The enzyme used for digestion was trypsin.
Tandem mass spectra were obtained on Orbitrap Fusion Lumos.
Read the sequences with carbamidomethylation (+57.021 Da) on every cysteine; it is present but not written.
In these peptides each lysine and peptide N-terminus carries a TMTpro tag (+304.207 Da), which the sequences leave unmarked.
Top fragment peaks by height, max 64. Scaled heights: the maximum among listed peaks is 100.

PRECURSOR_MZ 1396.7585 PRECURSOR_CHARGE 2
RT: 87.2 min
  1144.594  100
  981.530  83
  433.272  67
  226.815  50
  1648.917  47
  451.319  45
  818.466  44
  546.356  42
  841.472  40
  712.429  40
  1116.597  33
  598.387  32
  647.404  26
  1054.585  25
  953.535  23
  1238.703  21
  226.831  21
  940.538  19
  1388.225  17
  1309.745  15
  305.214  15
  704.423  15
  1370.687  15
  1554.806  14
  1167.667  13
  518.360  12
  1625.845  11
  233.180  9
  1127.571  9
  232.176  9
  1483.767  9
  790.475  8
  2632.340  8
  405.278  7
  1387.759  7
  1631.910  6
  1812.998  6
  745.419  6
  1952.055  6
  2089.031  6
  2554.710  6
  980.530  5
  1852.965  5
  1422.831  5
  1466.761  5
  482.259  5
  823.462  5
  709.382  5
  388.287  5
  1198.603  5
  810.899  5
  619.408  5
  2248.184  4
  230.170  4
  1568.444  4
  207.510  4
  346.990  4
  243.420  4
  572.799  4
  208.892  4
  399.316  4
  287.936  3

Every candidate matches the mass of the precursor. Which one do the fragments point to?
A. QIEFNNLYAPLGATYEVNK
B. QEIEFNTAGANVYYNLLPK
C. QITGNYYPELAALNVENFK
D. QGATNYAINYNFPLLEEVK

Candidate C: QITGNYYPELAALNVENFK. How many b and y ions match? 3 for A, 2 for B, 24 for C and 3 for D.

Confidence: 0.99
Fragment ions: b7 1144.594, b6 981.530, b1 433.272, y12 1648.917, y1 451.319, b5 818.466, b2 546.356, y4 841.472, y3 712.429, a7 1116.597, y2 598.387, b3 647.404, y6 1054.585, a6 953.535, y8 1238.703, y5 940.538, y9 1309.745, intact tag 305.214, b4 704.423, b9 1370.687, b11 1554.806, y7 1167.667, a2 518.360, b12 1625.845, b7-NH3 1127.571, b10 1483.767, a5 790.475, a1 405.278, precursor-H2O++ 1387.759, b15 1952.055, b14 1852.965, y10 1422.831, int PELAA 482.259, y4-H2O 823.462, a3 619.408